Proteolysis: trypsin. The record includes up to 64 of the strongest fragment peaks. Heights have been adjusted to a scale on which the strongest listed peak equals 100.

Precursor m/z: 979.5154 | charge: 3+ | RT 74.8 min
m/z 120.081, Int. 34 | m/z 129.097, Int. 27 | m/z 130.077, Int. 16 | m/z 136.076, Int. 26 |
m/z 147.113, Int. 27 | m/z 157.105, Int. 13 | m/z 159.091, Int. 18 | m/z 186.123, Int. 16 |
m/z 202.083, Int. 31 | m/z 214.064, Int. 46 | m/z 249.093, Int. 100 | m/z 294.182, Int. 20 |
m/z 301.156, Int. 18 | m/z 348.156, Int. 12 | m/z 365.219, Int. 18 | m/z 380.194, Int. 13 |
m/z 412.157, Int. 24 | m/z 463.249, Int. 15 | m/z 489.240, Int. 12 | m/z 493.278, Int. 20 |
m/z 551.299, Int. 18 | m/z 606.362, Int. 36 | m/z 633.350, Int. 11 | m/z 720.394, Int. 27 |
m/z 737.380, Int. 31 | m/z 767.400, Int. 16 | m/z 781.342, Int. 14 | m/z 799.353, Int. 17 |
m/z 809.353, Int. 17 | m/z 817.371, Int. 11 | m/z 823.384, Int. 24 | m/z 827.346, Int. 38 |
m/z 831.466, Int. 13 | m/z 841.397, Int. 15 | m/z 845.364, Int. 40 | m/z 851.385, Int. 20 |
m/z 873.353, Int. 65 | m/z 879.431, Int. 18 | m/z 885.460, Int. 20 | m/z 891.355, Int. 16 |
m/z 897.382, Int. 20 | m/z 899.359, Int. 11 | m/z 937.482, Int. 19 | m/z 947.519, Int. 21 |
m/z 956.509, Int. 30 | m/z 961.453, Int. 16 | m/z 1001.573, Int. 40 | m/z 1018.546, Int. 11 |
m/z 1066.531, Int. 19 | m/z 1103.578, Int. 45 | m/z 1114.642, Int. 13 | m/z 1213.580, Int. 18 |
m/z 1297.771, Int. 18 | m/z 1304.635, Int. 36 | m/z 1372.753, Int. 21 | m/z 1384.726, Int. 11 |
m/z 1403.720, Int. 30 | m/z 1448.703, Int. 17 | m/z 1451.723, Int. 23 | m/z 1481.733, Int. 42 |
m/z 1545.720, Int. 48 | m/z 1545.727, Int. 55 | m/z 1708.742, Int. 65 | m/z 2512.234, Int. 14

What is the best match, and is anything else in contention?
LHEILPQLGIEEIFGDNANLSGITNTK - 0.99

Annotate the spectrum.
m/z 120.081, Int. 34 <imm(F)> | m/z 129.097, Int. 27 <n/a> | m/z 130.077, Int. 16 <n/a> | m/z 136.076, Int. 26 <n/a> |
m/z 147.113, Int. 27 <y1> | m/z 157.105, Int. 13 <n/a> | m/z 159.091, Int. 18 <n/a> | m/z 186.123, Int. 16 <n/a> |
m/z 202.083, Int. 31 <n/a> | m/z 214.064, Int. 46 <n/a> | m/z 249.093, Int. 100 <n/a> | m/z 294.182, Int. 20 <n/a> |
m/z 301.156, Int. 18 <n/a> | m/z 348.156, Int. 12 <n/a> | m/z 365.219, Int. 18 <n/a> | m/z 380.194, Int. 13 <b3> |
m/z 412.157, Int. 24 <n/a> | m/z 463.249, Int. 15 <y4> | m/z 489.240, Int. 12 <n/a> | m/z 493.278, Int. 20 <b4> |
m/z 551.299, Int. 18 <n/a> | m/z 606.362, Int. 36 <b5> | m/z 633.350, Int. 11 <y6> | m/z 720.394, Int. 27 <y7> |
m/z 737.380, Int. 31 <n/a> | m/z 767.400, Int. 16 <n/a> | m/z 781.342, Int. 14 <n/a> | m/z 799.353, Int. 17 <n/a> |
m/z 809.353, Int. 17 <n/a> | m/z 817.371, Int. 11 <n/a> | m/z 823.384, Int. 24 <n/a> | m/z 827.346, Int. 38 <n/a> |
m/z 831.466, Int. 13 <b7> | m/z 841.397, Int. 15 <n/a> | m/z 845.364, Int. 40 <n/a> | m/z 851.385, Int. 20 <n/a> |
m/z 873.353, Int. 65 <n/a> | m/z 879.431, Int. 18 <n/a> | m/z 885.460, Int. 20 <n/a> | m/z 891.355, Int. 16 <n/a> |
m/z 897.382, Int. 20 <n/a> | m/z 899.359, Int. 11 <n/a> | m/z 937.482, Int. 19 <n/a> | m/z 947.519, Int. 21 <y9> |
m/z 956.509, Int. 30 <n/a> | m/z 961.453, Int. 16 <n/a> | m/z 1001.573, Int. 40 <b9> | m/z 1018.546, Int. 11 <y10> |
m/z 1066.531, Int. 19 <n/a> | m/z 1103.578, Int. 45 <n/a> | m/z 1114.642, Int. 13 <b10> | m/z 1213.580, Int. 18 <n/a> |
m/z 1297.771, Int. 18 <n/a> | m/z 1304.635, Int. 36 <y13> | m/z 1372.753, Int. 21 <b12> | m/z 1384.726, Int. 11 <n/a> |
m/z 1403.720, Int. 30 <y26-NH3^2+> | m/z 1448.703, Int. 17 <n/a> | m/z 1451.723, Int. 23 <y14> | m/z 1481.733, Int. 42 <n/a> |
m/z 1545.720, Int. 48 <n/a> | m/z 1545.727, Int. 55 <n/a> | m/z 1708.742, Int. 65 <n/a> | m/z 2512.234, Int. 14 <n/a>